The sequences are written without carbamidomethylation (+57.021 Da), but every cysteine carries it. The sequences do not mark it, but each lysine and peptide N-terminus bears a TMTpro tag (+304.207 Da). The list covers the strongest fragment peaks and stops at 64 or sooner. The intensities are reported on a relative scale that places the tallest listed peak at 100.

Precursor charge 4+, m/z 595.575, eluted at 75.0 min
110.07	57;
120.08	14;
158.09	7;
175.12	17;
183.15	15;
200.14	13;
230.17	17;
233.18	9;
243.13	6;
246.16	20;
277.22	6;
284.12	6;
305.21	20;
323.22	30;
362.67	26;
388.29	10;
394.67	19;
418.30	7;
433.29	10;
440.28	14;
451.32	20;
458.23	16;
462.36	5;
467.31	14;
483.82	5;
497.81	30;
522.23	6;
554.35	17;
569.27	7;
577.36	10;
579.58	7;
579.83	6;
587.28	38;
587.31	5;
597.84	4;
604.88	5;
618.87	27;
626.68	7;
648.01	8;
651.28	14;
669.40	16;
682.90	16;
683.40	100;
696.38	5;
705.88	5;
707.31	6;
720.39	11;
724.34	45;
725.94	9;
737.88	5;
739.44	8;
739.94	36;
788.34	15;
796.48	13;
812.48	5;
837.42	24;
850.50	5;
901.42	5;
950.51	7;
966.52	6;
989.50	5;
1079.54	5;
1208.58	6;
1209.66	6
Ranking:
- KQELEEILHEM(ox)EAR [99%]
Modifications: oxidation on M11
Calculated monoisotopic mass: 2378.2761 Da
Share of listed intensity explained: 64%
What each peak is: [(110.07, "Imm-H"), (158.09, "y_1-NH3"), (175.12, "y_1"), (243.13, "internal EL"), (246.16, "y_2"), (305.21, "cleaved tag"), (362.67, "y_6-CH4SO(2+)"), (394.67, "y_6(2+)"), (433.29, "b_2(2+)"), (458.23, "y_4-CH4SO"), (497.81, "b_3(2+)"), (522.23, "y_4"), (554.35, "b_4(2+)"), (579.58, "p-CH4SO(4+)"), (579.83, "p-CH4SO(4+)+i"), (587.28, "y_5-CH4SO"), (618.87, "b_5(2+)"), (651.28, "y_5"), (683.40, "b_6(2+)"), (724.34, "y_6-CH4SO"), (739.94, "b_7(2+)"), (788.34, "y_6"), (796.48, "b_8(2+)"), (837.42, "y_7-CH4SO"), (901.42, "y_7"), (950.51, "y_8-CH4SO"), (1079.54, "y_9-CH4SO"), (1208.58, "y_10-CH4SO")]

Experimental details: The sample was prepared from Homo sapiens. Protease: trypsin. Setup: Orbitrap Exploris 480, HCD.